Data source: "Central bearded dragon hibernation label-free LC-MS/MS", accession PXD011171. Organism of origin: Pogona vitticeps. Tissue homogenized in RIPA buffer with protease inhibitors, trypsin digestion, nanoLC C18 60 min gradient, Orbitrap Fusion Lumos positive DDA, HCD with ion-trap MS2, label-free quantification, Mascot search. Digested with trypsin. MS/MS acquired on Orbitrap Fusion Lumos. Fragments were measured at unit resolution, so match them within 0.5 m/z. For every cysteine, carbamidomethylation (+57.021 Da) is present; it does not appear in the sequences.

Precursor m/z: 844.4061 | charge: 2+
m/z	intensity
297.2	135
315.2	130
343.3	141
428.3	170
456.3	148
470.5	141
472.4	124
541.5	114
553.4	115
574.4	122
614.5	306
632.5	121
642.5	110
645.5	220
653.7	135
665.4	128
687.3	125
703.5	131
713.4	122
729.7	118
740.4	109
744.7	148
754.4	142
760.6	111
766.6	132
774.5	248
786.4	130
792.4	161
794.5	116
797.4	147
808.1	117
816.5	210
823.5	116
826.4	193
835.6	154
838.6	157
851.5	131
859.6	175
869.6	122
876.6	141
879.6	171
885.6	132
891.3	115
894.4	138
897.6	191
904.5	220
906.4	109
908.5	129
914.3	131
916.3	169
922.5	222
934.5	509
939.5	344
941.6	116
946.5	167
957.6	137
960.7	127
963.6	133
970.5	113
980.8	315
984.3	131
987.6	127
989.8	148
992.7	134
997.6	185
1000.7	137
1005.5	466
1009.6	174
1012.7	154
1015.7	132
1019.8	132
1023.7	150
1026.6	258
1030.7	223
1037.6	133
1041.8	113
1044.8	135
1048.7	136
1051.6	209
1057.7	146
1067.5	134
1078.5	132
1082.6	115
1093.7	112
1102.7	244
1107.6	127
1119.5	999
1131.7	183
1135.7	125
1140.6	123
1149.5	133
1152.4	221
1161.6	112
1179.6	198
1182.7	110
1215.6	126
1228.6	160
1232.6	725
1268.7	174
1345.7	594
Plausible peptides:
1. GDGILLNACCPGWVR (near certain, 99%)
PTMs: only the fixed ones
Formula: C72H114N22O21S2
Error: +0.4 ppm
Measured neutral mass: 1686.798 Da
Residues whose order the peaks leave open: G1-I4, P11-G12, W13-R15
Peak identities: {"a4": 315.2, "b4": 343.3, "a5": 428.3, "b5": 456.3, "y5": 614.5, "b7-H2O": 665.4, "b8": 754.4, "y6": 774.5, "prec-H2O 2+": 835.6, "y7": 934.5, "y8": 1005.5, "y9": 1119.5, "y10-NH3": 1215.6, "b12": 1228.6, "y10": 1232.6, "y11": 1345.7}